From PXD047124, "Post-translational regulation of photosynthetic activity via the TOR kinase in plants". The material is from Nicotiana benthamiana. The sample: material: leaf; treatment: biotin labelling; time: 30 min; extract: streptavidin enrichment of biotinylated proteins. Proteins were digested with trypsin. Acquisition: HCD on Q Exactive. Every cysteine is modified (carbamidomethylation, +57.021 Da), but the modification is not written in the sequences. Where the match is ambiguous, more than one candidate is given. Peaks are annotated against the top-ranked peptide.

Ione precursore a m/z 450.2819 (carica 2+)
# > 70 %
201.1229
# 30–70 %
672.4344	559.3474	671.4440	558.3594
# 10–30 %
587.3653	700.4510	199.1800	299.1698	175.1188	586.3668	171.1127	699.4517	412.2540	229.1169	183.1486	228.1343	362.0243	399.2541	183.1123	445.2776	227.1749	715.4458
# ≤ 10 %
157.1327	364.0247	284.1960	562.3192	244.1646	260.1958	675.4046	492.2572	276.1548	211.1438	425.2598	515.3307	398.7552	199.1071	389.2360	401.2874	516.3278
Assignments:
y2 276.1548
y3 389.2360
y5 559.3474
y6 672.4344
b3 228.1343
ID: AGVLGLIEK - 80%; DLIINAIK - 10%
Another sequence also explains some of the peaks.